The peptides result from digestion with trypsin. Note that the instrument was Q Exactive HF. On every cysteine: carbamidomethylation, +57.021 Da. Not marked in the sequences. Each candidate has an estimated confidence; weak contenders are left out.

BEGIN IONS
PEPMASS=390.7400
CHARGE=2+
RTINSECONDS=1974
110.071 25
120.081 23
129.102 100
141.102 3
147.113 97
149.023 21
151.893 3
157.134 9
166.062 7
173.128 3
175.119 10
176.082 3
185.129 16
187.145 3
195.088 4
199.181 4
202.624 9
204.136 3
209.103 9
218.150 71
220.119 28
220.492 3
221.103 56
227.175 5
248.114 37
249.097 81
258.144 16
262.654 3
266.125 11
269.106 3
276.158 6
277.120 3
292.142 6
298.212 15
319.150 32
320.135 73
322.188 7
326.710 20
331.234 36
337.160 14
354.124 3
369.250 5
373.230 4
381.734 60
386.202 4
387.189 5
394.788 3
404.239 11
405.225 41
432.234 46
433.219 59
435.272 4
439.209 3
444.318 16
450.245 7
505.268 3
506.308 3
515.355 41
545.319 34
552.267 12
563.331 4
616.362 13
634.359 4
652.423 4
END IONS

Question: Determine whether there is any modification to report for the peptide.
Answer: The answer is no.

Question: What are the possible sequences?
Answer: {"QHAILAK": "confident"}

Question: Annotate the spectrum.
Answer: {"y1-H2O": 129.102, "y1": 147.113, "b2-NH3": 249.097, "b3-NH3": 320.135, "y2": 218.150, "p-H2O^2+": 381.734, "b4-NH3": 433.219, "b4-H2O": 432.234, "y5": 515.355, "b2-H2O": 248.114, "y3": 331.234, "b5-H2O": 545.319, "b3-H2O": 319.150, "H immonium": 110.071, "y6^2+": 326.710, "int(AI)": 185.129, "y4": 444.318, "int(AIL)": 298.212, "b3": 337.160, "b6-H2O": 616.362, "b2": 266.125, "int(HA)": 209.103, "int(AI-CO)": 157.134, "int(HAI)": 322.188, "b4": 450.245, "int(IL)": 227.175, "int(AILA)": 369.250, "int(HAIL)": 435.272, "b5": 563.331, "int(IL-CO)": 199.181}

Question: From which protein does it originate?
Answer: 17-beta-hydroxysteroid dehydrogenase type 2 (HSD17B2, P37059), residues 326 to 332.

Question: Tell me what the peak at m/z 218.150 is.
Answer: m/z 218.150, ion y2, the last 2 residues (AK), charge 1+.